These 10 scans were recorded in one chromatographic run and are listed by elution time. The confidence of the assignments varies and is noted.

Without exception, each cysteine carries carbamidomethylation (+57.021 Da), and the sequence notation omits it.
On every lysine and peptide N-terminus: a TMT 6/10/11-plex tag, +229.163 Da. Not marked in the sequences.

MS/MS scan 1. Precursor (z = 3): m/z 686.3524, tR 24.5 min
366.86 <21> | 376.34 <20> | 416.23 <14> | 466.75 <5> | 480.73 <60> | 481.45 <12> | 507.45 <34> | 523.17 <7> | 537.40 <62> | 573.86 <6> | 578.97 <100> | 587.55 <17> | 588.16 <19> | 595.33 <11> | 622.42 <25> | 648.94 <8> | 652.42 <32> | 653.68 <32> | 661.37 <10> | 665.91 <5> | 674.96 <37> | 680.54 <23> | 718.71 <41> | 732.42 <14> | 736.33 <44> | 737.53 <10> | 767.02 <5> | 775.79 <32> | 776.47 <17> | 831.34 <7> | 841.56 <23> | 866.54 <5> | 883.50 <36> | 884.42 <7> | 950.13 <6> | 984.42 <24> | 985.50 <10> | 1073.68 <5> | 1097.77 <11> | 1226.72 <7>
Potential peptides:
- SYDHVELTFNDMK: 99%
Precursor mass error: +0.6 ppm
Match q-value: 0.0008
From protein: WW domain-binding protein 2 (WBP2, Q969T9)
Identified fragments: b4^2 = 366.86 | y1 = 376.34 | b5^2 = 416.23 | b6^2 = 480.73 | y2 = 507.45 | b7^2 = 537.40 | b8-H2O^2 = 578.97 | b8^2 = 588.16 | b3 = 595.33 | y3 = 622.42 | b9-H2O^2 = 652.42 | b9^2 = 661.37 | precursor-H2O^3 = 680.54 | b10^2 = 718.71 | b4 = 732.42 | y4 = 736.33 | y4+i = 737.53 | b11-H2O^2 = 767.02 | b11^2 = 775.79 | b5 = 831.34 | b12^2 = 841.56 | y5-NH3 = 866.54 | y5 = 883.50 | y5+i = 884.42 | y6 = 984.42 | y6+i = 985.50 | b7 = 1073.68 | y7 = 1097.77 | y8 = 1226.72

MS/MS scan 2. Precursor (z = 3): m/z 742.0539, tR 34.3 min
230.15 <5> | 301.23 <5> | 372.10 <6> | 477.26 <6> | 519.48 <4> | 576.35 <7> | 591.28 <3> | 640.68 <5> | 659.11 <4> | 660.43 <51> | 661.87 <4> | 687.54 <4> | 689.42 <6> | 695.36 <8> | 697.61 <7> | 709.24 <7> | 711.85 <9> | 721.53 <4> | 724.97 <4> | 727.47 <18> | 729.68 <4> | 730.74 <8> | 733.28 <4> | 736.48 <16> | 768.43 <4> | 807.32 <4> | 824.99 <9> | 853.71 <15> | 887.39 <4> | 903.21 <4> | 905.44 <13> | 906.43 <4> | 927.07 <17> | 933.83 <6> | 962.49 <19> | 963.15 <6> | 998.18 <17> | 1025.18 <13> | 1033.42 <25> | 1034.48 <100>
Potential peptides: no peptide assigned

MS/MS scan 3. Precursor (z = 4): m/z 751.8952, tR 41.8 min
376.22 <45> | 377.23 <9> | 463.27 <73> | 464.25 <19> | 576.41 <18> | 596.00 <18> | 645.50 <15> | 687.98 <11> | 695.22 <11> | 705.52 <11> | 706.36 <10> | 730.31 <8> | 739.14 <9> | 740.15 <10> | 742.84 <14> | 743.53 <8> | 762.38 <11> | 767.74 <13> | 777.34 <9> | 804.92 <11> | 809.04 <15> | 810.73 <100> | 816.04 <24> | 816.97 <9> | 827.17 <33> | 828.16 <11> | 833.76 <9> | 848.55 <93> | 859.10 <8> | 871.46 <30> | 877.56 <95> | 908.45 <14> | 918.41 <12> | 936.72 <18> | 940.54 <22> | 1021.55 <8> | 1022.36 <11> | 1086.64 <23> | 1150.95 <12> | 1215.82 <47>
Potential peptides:
- YAELLVSQGVVNQPEYEEEISK plus a sodium ion in place of a proton (+21.982 Da), site not determined: 90%
From protein: 2-oxoglutarate dehydrogenase complex component E1 (OGDH, Q02218)
Identified fragments: y1 = 376.22 | y1+i = 377.23 | y2 = 463.27 | y3 = 576.41 | b9^2 = 596.00 | b10^2 = 645.50 | y9^2 = 687.98 | y4 = 705.52 | y11^2 = 809.04 | b13^2 = 816.04 | y13^2 = 908.45 | b6 = 918.41 | y14^2 = 936.72 | b16^2 = 1021.55

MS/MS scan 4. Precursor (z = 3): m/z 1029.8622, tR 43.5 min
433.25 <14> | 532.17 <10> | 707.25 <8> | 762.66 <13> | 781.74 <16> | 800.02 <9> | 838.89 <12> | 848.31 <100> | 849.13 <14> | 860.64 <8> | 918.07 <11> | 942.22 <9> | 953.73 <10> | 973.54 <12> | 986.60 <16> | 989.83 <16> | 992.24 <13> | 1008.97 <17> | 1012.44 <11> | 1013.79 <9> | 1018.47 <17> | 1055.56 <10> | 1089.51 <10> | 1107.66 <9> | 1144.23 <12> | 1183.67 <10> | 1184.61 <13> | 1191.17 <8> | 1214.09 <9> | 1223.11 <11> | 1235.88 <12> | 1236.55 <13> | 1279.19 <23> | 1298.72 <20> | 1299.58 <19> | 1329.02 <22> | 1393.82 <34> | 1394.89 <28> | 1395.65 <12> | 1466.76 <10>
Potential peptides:
- NSYIAYIEDHSGN(deam)GTFVNTELVGK: 50%
Identified fragments: y2 = 433.25 | b4 = 707.25 | b13^2 = 848.31 | b15-H2O^2 = 918.07 | y7 = 989.83 | b8 = 1183.67 | y20^2 = 1191.17 | y9 = 1235.88 | b9 = 1298.72 | b9+i = 1299.58 | y11 = 1393.82 | y11+i = 1394.89

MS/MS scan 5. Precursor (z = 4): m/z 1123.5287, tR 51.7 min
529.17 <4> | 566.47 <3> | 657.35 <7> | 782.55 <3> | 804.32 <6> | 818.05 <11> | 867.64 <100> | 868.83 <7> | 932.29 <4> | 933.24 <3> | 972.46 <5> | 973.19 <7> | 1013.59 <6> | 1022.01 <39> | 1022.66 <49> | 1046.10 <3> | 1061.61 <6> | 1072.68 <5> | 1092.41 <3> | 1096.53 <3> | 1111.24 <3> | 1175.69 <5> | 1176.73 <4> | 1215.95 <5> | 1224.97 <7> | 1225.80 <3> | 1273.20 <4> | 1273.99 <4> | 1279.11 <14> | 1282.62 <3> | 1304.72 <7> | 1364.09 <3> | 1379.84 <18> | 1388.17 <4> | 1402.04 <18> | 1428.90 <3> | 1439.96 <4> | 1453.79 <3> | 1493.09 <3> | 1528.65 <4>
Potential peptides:
- AADDREEDGCSQAVPLVPLTEENEEAMENEQFQQLLR picked at isotope +1: 45%
- AADDREEDGCSQAVPLVPLTEEN(deam)EEAMENEQFQQLLR: 40%
From protein: Protein timeless homolog (TIMELESS, Q9UNS1)
Identified fragments (top candidate): y4 = 529.17 | y5 = 657.35 | y6 = 804.32 | b13^2 = 818.05 | b14^2 = 867.64 | y7 = 932.29 | y7+i = 933.24 | b16^2 = 972.46 | b17^2 = 1022.01 | y9 = 1175.69 | y9+i = 1176.73 | y10 = 1304.72 | y24^2 = 1428.90

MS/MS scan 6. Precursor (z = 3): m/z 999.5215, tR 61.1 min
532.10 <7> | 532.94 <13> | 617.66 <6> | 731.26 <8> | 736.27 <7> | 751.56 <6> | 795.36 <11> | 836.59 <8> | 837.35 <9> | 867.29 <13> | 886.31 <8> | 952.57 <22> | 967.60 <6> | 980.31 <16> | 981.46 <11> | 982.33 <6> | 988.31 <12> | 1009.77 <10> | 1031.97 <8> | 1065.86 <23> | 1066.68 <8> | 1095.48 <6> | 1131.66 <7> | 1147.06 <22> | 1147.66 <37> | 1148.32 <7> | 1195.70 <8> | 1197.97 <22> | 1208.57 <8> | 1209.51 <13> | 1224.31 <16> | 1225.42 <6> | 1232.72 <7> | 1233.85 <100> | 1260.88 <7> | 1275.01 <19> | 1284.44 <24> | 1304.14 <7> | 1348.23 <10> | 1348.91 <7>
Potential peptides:
- LIGQHLN(deam)GLGLNQTVDLLMQESGCR: 65%
- LIGQHLNGLGLN(deam)QTVDLLMQESGCR: 10%
Identified fragments (top candidate): b10^2 = 617.66 | b12^2 = 731.26 | y6 = 736.27 | b13^2 = 795.36 | b14-H2O^2 = 836.59 | y7 = 867.29 | b16^2 = 952.57 | y17^2 = 967.60 | y8 = 980.31 | y8+i = 981.46 | b18^2 = 1065.86 | y10 = 1208.57 | b10 = 1233.85

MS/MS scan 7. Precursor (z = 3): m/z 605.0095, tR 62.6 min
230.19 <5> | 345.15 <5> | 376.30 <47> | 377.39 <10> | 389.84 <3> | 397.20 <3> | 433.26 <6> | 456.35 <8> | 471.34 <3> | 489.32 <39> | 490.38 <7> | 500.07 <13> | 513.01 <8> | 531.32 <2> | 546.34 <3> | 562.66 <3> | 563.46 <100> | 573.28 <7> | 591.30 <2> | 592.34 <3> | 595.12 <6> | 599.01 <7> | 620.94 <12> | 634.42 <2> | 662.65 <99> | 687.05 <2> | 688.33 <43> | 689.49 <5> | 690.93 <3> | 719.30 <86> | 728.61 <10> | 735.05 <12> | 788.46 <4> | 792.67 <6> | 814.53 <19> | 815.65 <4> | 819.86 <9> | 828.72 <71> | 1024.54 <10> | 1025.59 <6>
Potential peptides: not identified

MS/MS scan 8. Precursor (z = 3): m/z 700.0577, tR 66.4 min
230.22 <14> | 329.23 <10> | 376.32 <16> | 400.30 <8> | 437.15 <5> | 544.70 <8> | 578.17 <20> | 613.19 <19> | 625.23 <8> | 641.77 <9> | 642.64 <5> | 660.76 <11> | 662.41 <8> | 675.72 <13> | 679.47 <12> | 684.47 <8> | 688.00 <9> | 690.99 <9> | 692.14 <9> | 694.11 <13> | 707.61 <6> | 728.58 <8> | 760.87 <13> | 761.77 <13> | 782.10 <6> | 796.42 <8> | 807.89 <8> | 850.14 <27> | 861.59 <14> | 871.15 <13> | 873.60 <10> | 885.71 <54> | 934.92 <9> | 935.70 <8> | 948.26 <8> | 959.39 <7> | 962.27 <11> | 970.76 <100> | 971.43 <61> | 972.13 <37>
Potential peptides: not identified

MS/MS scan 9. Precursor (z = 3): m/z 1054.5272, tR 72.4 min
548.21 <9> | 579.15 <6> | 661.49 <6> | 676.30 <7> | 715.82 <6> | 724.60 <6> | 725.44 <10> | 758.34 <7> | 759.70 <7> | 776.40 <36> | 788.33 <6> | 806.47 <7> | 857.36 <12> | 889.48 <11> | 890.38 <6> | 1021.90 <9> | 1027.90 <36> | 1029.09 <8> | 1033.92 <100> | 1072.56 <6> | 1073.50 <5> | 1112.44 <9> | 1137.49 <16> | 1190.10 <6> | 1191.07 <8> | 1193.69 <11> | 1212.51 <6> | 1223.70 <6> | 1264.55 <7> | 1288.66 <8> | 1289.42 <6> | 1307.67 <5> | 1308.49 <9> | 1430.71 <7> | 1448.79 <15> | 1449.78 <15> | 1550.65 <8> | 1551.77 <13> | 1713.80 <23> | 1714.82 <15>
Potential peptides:
- LMSDPDSSIIDFYPEDFAIDLN(deam)GK: 85%
Precursor mass error: +0.9 ppm
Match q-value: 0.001
From protein: 5'-3' exoribonuclease 2 (XRN2, Q9H0D6)
Identified fragments: y3 = 548.21 | y4 = 661.49 | b4 = 676.30 | y5-H2O = 758.34 | y5 = 776.40 | y12^2 = 806.47 | b13^2 = 857.36 | y6 = 889.48 | y6+i = 890.38 | b16^2 = 1027.90 | y18^2 or b18^2 = 1137.49 | b19^2 = 1193.69 | b10 = 1288.66 | b21^2 = 1307.67 | y11-H2O = 1430.71 | y11 = 1448.79 | y11+i = 1449.78 | b12 = 1550.65 | b13 = 1713.80 | b13+i = 1714.82

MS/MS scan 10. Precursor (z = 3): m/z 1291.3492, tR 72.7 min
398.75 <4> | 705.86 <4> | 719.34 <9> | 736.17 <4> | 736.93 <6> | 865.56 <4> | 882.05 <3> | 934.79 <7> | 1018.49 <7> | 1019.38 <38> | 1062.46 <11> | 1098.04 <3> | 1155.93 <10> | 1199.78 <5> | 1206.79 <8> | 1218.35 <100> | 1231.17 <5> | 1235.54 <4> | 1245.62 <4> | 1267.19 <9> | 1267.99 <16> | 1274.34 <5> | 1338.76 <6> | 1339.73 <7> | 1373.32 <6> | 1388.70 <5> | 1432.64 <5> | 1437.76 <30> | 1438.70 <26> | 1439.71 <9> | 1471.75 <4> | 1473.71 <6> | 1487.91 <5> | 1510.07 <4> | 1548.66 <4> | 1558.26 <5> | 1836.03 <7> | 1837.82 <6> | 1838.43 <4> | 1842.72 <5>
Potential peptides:
- NLNYDTFGLAVPSTLPAGPEIGPSPAPPYGLFVGGR picked at isotope +1: 90%
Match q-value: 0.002
From protein: Aldehyde dehydrogenase family 16 member A1 (ALDH16A1, Q8IZ83)
Identified fragments: b11^2 = 719.34 | y19^2 = 934.79 | y21^2 = 1018.49 | y10 = 1062.46 | y26^2 = 1267.19 | b10 = 1338.76 | b11 = 1437.76 | b11+i = 1438.70 | y15 = 1471.75 | b15 = 1836.03

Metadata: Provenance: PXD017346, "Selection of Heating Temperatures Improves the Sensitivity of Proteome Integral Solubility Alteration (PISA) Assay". The sample was sourced from Homo sapiens. Lysates reduced (TCEP), alkylated (iodoacetamide), SP3 on-bead Lys-C/trypsin digestion, TMT labelling, pooling, high-pH reversed-phase fractionation into 24 fractions; LC-MS/MS with FAIMS on Orbitrap Fusion. Recorded for this sample: material: cell line lysate. The digesting enzyme was trypsin. Fragmentation by CID; spectra measured on Orbitrap Fusion. Fragments were measured at unit resolution, so match them within 0.5 m/z.